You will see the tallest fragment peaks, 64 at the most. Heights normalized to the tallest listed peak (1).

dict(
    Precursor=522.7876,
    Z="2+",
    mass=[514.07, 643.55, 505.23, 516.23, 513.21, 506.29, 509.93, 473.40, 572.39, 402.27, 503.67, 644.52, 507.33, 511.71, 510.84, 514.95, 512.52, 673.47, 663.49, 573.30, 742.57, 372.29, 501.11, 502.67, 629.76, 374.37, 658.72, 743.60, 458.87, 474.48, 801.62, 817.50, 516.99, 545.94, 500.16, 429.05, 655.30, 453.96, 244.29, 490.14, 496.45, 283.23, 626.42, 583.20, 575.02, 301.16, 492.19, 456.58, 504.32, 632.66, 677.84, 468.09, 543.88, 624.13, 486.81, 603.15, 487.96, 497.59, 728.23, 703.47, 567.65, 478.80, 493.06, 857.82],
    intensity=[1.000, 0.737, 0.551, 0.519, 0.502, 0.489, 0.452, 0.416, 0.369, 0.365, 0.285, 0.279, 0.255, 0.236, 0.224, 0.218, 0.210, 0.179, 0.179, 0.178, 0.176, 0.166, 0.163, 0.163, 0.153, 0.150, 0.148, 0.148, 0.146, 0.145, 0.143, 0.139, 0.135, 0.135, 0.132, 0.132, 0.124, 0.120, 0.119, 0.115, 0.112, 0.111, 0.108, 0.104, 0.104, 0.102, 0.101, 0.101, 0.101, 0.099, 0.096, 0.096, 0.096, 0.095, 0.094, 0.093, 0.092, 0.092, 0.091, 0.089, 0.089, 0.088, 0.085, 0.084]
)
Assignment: TSNVAVTQPK
Estimated confidence: near certain
Mods: none
Chemical formula: C44H77N13O16
Precursor mass error: -0.5 ppm
Share of listed intensity explained: 33%
Backbone bonds with an ion: 6 of 9
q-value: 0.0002
Order taken from the database: T1-S2, A5-V6, P9-K10
Annotation:
y2 244.29
y3 372.29
b4 402.27
y8++ 429.05
y4 473.40
y4 13C 474.48
precursor-H2O++ 514.07
y5 or b6 572.39
y6-NH3 626.42
y6 643.55
y6 13C 644.52
b7 673.47
y7 742.57

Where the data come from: Species: Selaginella moellendorffii. Recorded for this sample: run type: fraction series; material: green tissue; extract: native protein extract, size exclusion chromatography; fraction: SEC fraction 05. Proteins were digested with trypsin. Acquisition instrument: Orbitrap Fusion Lumos. Low-resolution MS/MS; allow 0.5 m/z on fragment masses.